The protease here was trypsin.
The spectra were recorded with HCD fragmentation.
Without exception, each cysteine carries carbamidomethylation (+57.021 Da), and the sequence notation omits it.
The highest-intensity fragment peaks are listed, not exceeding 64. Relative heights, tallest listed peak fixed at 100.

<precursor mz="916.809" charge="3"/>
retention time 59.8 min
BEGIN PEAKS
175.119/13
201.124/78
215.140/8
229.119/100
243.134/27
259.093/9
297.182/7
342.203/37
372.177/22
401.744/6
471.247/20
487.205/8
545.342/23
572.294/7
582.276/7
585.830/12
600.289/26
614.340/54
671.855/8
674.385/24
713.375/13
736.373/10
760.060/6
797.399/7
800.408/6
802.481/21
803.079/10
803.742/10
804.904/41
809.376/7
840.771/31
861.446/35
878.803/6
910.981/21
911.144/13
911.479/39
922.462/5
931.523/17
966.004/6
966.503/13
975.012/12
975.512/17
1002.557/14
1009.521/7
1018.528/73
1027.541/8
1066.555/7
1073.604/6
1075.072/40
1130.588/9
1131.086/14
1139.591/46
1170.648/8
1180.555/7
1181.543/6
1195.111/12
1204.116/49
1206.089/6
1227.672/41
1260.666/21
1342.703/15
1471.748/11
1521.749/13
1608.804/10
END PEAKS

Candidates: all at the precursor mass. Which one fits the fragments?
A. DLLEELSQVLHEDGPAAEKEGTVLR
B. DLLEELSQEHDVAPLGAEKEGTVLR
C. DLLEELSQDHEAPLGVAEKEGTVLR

The answer is A. Series b and y, matched ions: 34 for A, 20 for B and 21 for C.

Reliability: 99%
Peak identities: 175.119 y1, 201.124 a2, 215.140 internal LE-CO, 229.119 b2, 243.134 internal LE, 259.093 internal EE, 342.203 b3, 372.177 internal LEE, 401.744 y7²⁺, 471.247 b4, 545.342 y5, 572.294 a5, 582.276 b5-H2O, 585.830 y11²⁺, 600.289 b5, 614.340 y12²⁺, 671.855 y13²⁺, 674.385 y6, 713.375 b6, 736.373 y14²⁺, 800.408 b7, 802.481 y7, 803.079 y22³⁺, 804.904 y15²⁺, 840.771 y23³⁺, 861.446 y16²⁺, 910.981 y17²⁺, 911.144 p-NH3³⁺, 911.479 p-NH3³⁺ M+1, 931.523 y8, 966.004 y18-H2O²⁺, 966.503 y18-NH3²⁺, 975.012 y18²⁺, 975.512 y18²⁺ M+1, 1002.557 y9, 1009.521 b9-H2O, 1018.528 y19²⁺, 1027.541 b9, 1066.555 y20-NH3²⁺, 1073.604 y10, 1075.072 y20²⁺, 1130.588 y21-H2O²⁺, 1131.086 y21-NH3²⁺, 1139.591 y21²⁺, 1170.648 y11, 1195.111 y22-H2O²⁺, 1204.116 y22²⁺, 1227.672 y12, 1260.666 y23²⁺, 1342.703 y13, 1471.748 y14, 1521.749 b13, 1608.804 y15